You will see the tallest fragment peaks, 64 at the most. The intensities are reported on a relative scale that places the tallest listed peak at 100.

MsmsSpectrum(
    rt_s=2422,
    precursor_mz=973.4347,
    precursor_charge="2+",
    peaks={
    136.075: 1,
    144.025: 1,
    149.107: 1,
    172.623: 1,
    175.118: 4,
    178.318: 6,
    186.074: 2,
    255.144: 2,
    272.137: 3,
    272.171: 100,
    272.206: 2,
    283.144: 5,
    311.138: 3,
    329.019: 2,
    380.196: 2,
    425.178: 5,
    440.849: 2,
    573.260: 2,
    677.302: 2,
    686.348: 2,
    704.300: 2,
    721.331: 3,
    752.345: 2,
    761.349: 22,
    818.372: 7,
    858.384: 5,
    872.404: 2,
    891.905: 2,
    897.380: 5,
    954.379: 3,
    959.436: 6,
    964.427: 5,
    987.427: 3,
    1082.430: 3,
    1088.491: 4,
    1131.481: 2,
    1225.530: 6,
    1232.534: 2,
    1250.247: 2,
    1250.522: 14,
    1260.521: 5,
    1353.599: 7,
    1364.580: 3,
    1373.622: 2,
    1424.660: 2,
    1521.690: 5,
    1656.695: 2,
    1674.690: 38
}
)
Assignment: YFNPAGAHESGEIGEDPR - 99%
Modified residues: none; Explained intensity: 83%; Bonds covered: 14 of 17; Precursor neutral mass: 1944.855 Da; Order taken from the database: G6-A7, G14-D16
Interpreted peaks:
136.08  Y immonium
175.12  y1
255.14  y2-NH3
272.17  y2
283.14  a2
311.14  b2
425.18  b3
573.26  y5
677.30  y13^2+
686.35  y6
704.30  b7-NH3
721.33  b7
752.35  y15-H2O^2+
761.35  y15^2+
818.37  y16^2+
858.38  b8
872.40  y8
891.91  y17^2+
959.44  y9
964.43  precursor-H2O^2+
987.43  b9
1088.49  y10
1131.48  b11
1225.53  y11
1232.53  a12
1260.52  b12
1353.60  y13
1373.62  b13
1424.66  y14
1521.69  y15
1656.70  b16-H2O
1674.69  b16

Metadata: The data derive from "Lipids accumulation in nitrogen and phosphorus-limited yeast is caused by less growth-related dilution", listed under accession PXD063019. The study's record names Yarrowia lipolytica and Rhodotorula toruloides. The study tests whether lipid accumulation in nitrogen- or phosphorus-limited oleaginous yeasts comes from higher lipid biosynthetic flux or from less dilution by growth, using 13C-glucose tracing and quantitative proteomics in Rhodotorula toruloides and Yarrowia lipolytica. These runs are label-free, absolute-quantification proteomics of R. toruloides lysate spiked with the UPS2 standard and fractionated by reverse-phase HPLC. The sample: strain: IFO0880; material: cells; method: label-free data-dependent acquisition, Orbitrap Fusion Lumos. Proteins were digested with trypsin. Ion dissociation was performed by HCD.